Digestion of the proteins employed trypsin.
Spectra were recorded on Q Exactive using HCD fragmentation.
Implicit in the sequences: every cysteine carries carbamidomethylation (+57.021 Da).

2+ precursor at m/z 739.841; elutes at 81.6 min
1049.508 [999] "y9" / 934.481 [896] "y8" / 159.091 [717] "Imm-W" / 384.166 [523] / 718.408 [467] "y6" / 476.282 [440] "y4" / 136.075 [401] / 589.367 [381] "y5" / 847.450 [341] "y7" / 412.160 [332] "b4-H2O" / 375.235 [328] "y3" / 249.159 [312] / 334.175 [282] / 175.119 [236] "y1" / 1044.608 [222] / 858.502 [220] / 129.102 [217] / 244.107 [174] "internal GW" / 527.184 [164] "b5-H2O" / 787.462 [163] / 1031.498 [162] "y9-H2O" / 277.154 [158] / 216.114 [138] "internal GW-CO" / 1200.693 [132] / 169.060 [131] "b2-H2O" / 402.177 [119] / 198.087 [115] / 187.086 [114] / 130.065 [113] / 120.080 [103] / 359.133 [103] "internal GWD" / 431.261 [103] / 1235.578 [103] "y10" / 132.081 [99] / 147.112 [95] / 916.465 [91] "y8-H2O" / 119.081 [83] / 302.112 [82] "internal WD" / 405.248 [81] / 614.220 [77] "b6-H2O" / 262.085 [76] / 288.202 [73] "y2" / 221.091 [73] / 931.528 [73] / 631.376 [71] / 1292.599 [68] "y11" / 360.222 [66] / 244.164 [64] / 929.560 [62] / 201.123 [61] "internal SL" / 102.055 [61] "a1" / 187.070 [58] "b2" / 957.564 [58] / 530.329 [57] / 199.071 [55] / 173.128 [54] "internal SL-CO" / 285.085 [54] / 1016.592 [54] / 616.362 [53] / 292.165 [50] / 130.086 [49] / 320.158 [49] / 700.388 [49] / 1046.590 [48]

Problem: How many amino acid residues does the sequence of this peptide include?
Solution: It has 13 residues.

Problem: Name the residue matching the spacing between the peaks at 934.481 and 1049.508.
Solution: A residue mass of 115.027, that of aspartate (D), matches the observed gap of 115.027.

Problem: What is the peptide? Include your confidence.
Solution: EGGWDSEELTSLR (secure, 99%)

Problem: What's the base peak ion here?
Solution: m/z 1049.508 is assigned as y9, that is, the last 9 residues (DSEELTSLR), charge 1+.